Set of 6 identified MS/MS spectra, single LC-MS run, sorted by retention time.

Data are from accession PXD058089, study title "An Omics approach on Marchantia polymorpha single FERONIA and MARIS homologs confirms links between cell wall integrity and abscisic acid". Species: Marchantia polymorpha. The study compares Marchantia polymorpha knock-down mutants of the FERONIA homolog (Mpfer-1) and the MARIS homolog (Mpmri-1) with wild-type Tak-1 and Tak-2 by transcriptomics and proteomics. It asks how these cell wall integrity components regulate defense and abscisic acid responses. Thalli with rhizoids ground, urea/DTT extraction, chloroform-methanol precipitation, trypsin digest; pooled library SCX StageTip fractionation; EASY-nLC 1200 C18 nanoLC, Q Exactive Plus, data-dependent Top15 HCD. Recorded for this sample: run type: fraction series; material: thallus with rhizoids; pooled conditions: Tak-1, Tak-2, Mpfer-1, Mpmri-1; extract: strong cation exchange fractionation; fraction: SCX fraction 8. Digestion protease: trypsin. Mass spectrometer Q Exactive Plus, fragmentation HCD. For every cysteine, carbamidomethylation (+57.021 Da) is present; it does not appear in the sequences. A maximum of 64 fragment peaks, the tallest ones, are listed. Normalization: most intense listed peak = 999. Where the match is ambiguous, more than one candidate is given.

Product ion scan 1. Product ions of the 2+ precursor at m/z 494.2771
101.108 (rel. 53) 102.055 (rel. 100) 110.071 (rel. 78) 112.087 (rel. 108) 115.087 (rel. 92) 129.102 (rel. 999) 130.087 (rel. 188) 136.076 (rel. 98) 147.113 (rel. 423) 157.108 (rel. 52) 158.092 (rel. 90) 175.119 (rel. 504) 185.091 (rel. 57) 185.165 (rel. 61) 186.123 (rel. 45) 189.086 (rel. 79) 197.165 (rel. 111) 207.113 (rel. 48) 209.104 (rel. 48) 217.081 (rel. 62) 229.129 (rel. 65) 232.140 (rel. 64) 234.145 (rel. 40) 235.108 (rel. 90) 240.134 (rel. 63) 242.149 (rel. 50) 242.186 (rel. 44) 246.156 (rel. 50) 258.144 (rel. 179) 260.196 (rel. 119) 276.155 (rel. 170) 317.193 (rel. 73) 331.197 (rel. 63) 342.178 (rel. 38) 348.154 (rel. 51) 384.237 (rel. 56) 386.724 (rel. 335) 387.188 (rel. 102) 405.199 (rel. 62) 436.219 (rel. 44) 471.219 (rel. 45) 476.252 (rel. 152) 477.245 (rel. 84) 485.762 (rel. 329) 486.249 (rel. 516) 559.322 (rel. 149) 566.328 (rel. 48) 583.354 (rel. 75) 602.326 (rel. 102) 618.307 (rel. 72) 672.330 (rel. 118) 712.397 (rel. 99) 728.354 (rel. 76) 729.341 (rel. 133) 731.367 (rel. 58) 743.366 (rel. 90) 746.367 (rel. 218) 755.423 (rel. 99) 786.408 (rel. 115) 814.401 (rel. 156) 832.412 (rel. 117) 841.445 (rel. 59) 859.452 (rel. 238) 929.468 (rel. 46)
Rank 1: KIQNVEEK
Confidence: 99%
Matched intensity: 52%
Measured neutral mass: 986.540 Da
Labelled peaks: 129.102 y1-H2O | 486.249 y4-H2O | 147.113 y1 | 485.762 parent-NH3²⁺ | 859.452 y7 | 746.367 y6 | 130.087 y1-NH3 | 258.144 y2-H2O | 276.155 y2 | 729.341 y6-NH3 | 387.188 y3-H2O | 102.055 imm E | 712.397 b6 | 728.354 y6-H2O | 583.354 b5 | 618.307 y5 | 405.199 y3 | 841.445 b7 | 101.108 a1 | 566.328 b5-NH3 | 471.219 int QNVE | 242.186 b2 | 342.178 int QNV

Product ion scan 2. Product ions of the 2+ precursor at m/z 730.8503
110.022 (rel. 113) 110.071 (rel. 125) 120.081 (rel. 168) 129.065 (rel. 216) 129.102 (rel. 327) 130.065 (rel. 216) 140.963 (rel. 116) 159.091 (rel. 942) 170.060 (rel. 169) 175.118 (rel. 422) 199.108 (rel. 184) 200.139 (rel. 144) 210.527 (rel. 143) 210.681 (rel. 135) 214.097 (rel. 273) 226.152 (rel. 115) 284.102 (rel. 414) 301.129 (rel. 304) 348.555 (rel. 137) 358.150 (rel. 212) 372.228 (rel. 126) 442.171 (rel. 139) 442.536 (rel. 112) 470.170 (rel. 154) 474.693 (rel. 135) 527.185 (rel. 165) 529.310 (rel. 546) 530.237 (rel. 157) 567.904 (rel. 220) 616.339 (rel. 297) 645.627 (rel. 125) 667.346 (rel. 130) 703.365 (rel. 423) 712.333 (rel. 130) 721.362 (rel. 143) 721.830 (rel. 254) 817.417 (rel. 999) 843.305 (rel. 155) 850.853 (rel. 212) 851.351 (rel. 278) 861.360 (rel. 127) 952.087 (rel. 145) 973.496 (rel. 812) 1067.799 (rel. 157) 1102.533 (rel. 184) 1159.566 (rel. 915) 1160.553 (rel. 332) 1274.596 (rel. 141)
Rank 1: WNGEGVNSSPASVR selected as M+1
Confidence: 99%
Matched intensity: 56%
Measured neutral mass: 1459.686 Da (M+1 peak)
Labelled peaks: 817.417 y8 | 159.091 imm W | 1159.566 y12 | 973.496 y10 | 529.310 y5 | 703.365 y7 | 175.118 y1 | 284.102 b2-NH3 | 301.129 b2 | 616.339 y6 | 721.830 parent-NH3²⁺ | 358.150 b3 | 1102.533 y11 | 527.185 b5-NH3 | 470.170 b4-NH3

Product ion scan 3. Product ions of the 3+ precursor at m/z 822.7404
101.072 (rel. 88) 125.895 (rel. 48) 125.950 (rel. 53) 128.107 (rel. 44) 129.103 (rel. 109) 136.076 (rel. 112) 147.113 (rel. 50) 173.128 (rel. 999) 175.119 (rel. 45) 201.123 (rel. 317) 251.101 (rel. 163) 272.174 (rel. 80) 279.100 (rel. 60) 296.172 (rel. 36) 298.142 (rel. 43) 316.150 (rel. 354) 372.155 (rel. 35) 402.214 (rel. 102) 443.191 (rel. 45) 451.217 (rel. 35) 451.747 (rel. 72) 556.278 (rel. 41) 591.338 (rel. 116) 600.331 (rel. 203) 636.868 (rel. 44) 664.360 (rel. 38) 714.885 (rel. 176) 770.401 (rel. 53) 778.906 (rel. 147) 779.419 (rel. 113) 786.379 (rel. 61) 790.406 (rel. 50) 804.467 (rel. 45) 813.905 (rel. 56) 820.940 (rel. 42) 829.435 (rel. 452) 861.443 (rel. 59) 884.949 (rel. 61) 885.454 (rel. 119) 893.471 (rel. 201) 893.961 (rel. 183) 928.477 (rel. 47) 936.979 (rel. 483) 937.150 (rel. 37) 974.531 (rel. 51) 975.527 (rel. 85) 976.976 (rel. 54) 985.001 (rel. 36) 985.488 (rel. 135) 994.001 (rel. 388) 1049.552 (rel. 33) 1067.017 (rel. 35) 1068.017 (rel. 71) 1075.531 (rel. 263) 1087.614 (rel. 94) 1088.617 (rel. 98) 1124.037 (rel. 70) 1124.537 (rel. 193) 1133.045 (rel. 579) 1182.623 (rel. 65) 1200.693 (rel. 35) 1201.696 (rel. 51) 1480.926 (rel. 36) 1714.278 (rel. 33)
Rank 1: TVDYNSQTQTQPTVVPDRYPR selected as M+1
Confidence: 99%
Matched intensity: 79%
Measured neutral mass: 2465.199 Da (M+1 peak)
Labelled peaks: 173.128 a2 | 1133.045 y19²⁺ | 936.979 y16²⁺ | 829.435 y14²⁺ | 994.001 y17²⁺ | 316.150 b3 | 201.123 b2 | 1075.531 y18²⁺ | 600.331 y10²⁺ | 893.471 y15²⁺ | 1124.537 y19-NH3²⁺ | 714.885 y12²⁺ | 251.101 int DY-CO | 778.906 y13²⁺ | 985.488 y17-NH3²⁺ | 885.454 y7-NH3 | 591.338 y4 | 136.076 imm Y | 402.214 y6²⁺ | 101.072 imm Q | 272.174 y2 | 451.747 y7²⁺ | 1124.037 y19-H2O²⁺ | 1182.623 y10-NH3 | 884.949 y15-NH3²⁺ | 786.379 y6-NH3 | 279.100 int DY | 770.401 y13-NH3²⁺ | 928.477 y16-NH3²⁺ | 175.119 y1 | 298.142 b3-H2O | 664.360 y11²⁺ | 296.172 y4²⁺ | 985.001 y17-H2O²⁺ | 1067.017 y18-NH3²⁺

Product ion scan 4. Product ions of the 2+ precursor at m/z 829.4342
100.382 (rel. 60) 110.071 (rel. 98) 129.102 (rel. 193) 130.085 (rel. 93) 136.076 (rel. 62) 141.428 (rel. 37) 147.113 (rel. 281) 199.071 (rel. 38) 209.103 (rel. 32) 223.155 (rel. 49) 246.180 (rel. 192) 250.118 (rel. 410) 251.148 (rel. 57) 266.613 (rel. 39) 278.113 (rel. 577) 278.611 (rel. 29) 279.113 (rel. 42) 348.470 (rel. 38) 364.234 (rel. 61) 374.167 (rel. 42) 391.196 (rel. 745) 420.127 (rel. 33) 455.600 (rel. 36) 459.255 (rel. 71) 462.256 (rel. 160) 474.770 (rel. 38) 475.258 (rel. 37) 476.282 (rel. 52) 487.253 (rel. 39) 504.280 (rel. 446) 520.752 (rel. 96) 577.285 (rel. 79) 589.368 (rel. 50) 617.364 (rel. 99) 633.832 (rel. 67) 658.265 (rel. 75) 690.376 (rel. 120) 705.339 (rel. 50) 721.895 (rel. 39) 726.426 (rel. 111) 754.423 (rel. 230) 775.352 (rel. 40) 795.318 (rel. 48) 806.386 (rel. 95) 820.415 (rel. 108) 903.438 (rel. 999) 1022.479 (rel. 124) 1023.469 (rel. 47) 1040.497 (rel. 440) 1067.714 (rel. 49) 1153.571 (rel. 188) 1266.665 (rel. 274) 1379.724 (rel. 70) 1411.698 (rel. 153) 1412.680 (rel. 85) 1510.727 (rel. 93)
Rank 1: NYILLHPTQDSEVK selected as M+1
Confidence: 99%
Matched intensity: 86%
Measured neutral mass: 1656.854 Da (M+1 peak)
Labelled peaks: 903.438 y8 | 391.196 b3 | 278.113 b2 | 504.280 b4 | 1040.497 y9 | 250.118 a2 | 147.113 y1 | 1266.665 y11 | 754.423 b6 | 129.102 y1-H2O | 246.180 y2 | 1153.571 y10 | 462.256 y4 | 1022.479 y9-H2O | 690.376 y12²⁺ | 726.426 a6 | 820.415 parent-NH3²⁺ | 617.364 b5 | 110.071 imm H | 520.752 y9²⁺ | 806.386 y7 | 130.085 y1-NH3 | 577.285 y5 | 658.265 int PTQDSE | 633.832 y11²⁺ | 136.076 imm Y | 364.234 int LLH | 251.148 int LH | 476.282 a4 | 705.339 y6 | 589.368 a5 | 223.155 int LH-CO | 1023.469 y9-NH3 | 374.167 b3-NH3 | 487.253 b4-NH3

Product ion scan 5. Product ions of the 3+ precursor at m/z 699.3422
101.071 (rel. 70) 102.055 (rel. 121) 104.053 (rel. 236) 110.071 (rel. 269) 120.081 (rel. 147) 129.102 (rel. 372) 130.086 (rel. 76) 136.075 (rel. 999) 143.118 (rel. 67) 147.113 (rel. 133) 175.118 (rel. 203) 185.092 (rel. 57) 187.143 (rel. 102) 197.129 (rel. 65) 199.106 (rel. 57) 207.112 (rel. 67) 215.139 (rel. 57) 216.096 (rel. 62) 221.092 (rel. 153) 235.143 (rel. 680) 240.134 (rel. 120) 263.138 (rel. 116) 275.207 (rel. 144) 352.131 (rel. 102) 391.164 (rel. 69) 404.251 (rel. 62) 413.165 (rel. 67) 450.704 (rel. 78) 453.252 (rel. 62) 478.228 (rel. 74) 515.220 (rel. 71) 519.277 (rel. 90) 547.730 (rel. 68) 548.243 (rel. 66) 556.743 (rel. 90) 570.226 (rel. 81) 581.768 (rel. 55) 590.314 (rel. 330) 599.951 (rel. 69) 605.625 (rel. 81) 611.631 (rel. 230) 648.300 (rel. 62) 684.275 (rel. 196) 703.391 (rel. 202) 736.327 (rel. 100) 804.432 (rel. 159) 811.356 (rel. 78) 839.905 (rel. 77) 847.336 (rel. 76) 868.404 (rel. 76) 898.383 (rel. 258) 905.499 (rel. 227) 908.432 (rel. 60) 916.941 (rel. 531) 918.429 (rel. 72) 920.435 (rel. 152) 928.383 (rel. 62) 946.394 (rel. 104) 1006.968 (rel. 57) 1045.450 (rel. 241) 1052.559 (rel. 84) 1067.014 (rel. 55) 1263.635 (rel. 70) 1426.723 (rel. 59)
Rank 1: VYPGHDYGGPFTTIADEKK selected as M+1
Confidence: 99%
Matched intensity: 65%
Measured neutral mass: 2095.005 Da (M+1 peak)
Labelled peaks: 136.075 imm Y | 235.143 a2 | 916.941 y17²⁺ | 129.102 y1-H2O | 590.314 y5 | 110.071 imm H | 611.631 y17³⁺ | 905.499 y8 | 703.391 y6 | 804.432 y7 | 221.092 int YG | 120.081 imm F | 275.207 y2 | 147.113 y1 | 102.055 imm E | 263.138 b2 | 946.394 b9 | 187.143 int TI-CO | 519.277 y4 | 1052.559 y9 | 570.226 int PGHDY | 839.905 y15²⁺ | 868.404 y16²⁺ | 130.086 y1-NH3 | 1263.635 y12 | 197.129 int TI-H2O | 453.252 y8²⁺ | 404.251 y3 | 928.383 b9-H2O | 908.432 y17-NH3²⁺ | 1426.723 y13 | 215.139 int TI

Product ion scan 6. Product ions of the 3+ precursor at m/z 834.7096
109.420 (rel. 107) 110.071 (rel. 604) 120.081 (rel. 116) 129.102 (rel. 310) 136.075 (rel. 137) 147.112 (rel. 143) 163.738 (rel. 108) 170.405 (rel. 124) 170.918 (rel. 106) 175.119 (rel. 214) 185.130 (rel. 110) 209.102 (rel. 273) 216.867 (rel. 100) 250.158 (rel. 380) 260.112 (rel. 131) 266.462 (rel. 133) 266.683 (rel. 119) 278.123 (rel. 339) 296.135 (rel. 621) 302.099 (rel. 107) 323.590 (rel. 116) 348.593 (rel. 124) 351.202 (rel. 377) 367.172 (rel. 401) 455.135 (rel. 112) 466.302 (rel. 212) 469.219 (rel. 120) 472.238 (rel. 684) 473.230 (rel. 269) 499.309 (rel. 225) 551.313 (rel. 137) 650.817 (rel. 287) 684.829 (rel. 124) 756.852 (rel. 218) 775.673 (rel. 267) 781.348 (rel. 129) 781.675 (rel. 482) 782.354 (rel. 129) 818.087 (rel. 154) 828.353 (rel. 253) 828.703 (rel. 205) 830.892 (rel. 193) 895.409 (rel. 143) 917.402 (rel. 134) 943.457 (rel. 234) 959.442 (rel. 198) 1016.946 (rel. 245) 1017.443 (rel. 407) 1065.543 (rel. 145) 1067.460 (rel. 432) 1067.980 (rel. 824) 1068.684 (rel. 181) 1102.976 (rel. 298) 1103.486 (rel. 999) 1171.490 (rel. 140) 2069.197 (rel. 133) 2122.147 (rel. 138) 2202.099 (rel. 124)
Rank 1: ASHATDEEFPDEIDTPMDRPAR selected as M+2
Confidence: 90%
Matched intensity: 53%
Measured neutral mass: 2501.107 Da (M+2 peak)
Labelled peaks: 1103.486 y19²⁺ isotope | 472.238 y8²⁺ | 296.135 b3 | 110.071 imm H | 781.675 y20³⁺ isotope | 1067.460 y18²⁺ | 1017.443 y17²⁺ isotope | 367.172 b4 | 250.158 y4²⁺ | 278.123 b3-H2O | 1102.976 y19²⁺ | 650.817 y11²⁺ | 828.353 parent-NH3³⁺ | 1016.946 y17²⁺ | 499.309 y4 | 756.852 y13²⁺ | 175.119 y1 | 959.442 y16²⁺ | 781.348 y20³⁺ | 120.081 imm F